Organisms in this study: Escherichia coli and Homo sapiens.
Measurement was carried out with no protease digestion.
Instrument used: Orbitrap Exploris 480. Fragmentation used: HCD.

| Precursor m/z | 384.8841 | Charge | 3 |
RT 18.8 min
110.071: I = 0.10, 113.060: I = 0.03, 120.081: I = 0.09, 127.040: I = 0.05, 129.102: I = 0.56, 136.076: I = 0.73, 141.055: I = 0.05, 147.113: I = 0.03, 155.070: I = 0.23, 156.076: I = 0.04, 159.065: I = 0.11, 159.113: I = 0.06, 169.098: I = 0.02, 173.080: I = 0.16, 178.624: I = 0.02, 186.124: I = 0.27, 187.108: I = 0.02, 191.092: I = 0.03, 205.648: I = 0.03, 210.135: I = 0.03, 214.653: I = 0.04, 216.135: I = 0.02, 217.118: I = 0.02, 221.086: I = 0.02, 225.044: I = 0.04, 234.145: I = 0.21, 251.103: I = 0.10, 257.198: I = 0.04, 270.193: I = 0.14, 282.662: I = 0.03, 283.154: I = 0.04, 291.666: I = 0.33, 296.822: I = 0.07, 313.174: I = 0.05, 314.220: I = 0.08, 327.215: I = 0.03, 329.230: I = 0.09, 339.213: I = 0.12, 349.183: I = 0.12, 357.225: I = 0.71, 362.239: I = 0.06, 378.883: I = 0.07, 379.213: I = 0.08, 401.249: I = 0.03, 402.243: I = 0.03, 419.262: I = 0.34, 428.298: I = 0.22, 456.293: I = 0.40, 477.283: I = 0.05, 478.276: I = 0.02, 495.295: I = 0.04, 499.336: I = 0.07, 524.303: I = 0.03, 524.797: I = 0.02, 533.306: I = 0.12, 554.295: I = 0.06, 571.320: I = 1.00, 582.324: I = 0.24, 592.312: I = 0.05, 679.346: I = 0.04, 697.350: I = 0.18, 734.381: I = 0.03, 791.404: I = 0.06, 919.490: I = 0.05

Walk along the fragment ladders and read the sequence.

The precursor's neutral mass is 1151.630 Da, given m/z 384.8841 and charge 3+.

Series: y; read from: C-terminus; start: water plus a proton (19.018):
y2 234.145: +215.127 = possibly K + S
y3 362.239: +128.094 = K
y4 419.262: +57.023 = G
y5 582.324: +163.062 = Y
y6 697.350: +115.026 = D
From the final y ion to the whole peptide (MH+): 455.29 = a gap of unknown composition

Reading from the N-terminal end, the b series starts at a proton (1.007):
b2 270.193: +269.186 = possibly L/I + R
b3 357.225: +87.032 = S
b4 456.293: +99.068 = V
b5 571.320: +115.027 = D
b6 734.381: +163.061 = Y
b7 791.404: +57.023 = G
b8 919.490: +128.086 = K
Step from the final b ion to the whole peptide (MH+ - H2O): 215.14 = possibly K + S

From these steps alone: [269.186 Da]SVDYGK[215.127 Da].

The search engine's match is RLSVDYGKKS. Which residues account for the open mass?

269.186 Da is RL, whose residues add up to 269.185.
215.127 Da is KS, whose residues add up to 215.127.
Calculated mass 1151.630 Da; observed 1151.630 Da.

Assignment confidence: 99%
Explained peaks: 136.076 [imm. Y] | 159.113 [internal SV-CO] | 169.098 [internal SV-H2O] | 186.124 [internal GK] | 187.108 [internal SV] | 210.135 [y4(2+)] | 216.135 [y2-H2O] | 217.118 [y2-NH3] | 234.145 [y2] | 257.198 [internal KK] | 270.193 [b2] | 282.662 [y5-H2O(2+)] | 283.154 [y5-NH3(2+)] | 291.666 [y5(2+)] | 314.220 [internal GKK] | 329.230 [a3] | 339.213 [b3-H2O] | 349.183 [y6(2+)] | 357.225 [b3] | 362.239 [y3] | 378.883 [p-H2O(3+)] | 379.213 [p-NH3(3+)] | 401.249 [y4-H2O] | 419.262 [y4] | 428.298 [a4] | 456.293 [b4] | 477.283 [internal YGKK] | 524.303 [b9(2+)] | 554.295 [b5-NH3] | 571.320 [b5] | 582.324 [y5] | 679.346 [y6-H2O] | 697.350 [y6] | 734.381 [b6] | 791.404 [b7] | 919.490 [b8]